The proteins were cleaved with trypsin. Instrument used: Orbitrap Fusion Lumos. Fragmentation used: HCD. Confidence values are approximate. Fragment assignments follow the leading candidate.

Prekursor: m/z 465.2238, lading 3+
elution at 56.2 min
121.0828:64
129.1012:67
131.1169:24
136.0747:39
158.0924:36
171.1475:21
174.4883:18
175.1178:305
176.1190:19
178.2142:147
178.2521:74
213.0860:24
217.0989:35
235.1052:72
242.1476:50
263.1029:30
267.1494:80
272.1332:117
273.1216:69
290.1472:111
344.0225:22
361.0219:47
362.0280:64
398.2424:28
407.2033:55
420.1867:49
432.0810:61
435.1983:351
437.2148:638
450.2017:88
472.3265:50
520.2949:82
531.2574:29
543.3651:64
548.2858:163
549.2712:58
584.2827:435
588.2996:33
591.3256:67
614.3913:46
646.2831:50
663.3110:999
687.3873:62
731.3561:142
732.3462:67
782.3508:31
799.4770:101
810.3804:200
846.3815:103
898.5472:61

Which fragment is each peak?
y1 +R (175.1178), y2 +D (290.1472), y3 +F (437.2148), y4 +F (584.2827), y5 +F (731.3561), y6 +D (846.3815), b2 +RD (272.1332), b3 +Y (435.1983), b4 +L (548.2858), b5 +D (663.3110), b6 +F (810.3804), y1-NH3 (158.0924), y2-NH3 (273.1216), y3-NH3 (420.1867), b4-NH3 (531.2574), b5-NH3 (646.2831), a3 (407.2033), internal DF (263.1029), imm. Y (136.0747), y1 M+1 (176.1190)

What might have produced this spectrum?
{"RDYLDFFFDR": "99%"}

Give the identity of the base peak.
The signal at m/z 663.3110 corresponds to b5, namely the first 5 residues (RDYLD), charge 1+.

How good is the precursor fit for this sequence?
+2.4 ppm, based on a calculated m/z of 465.2227.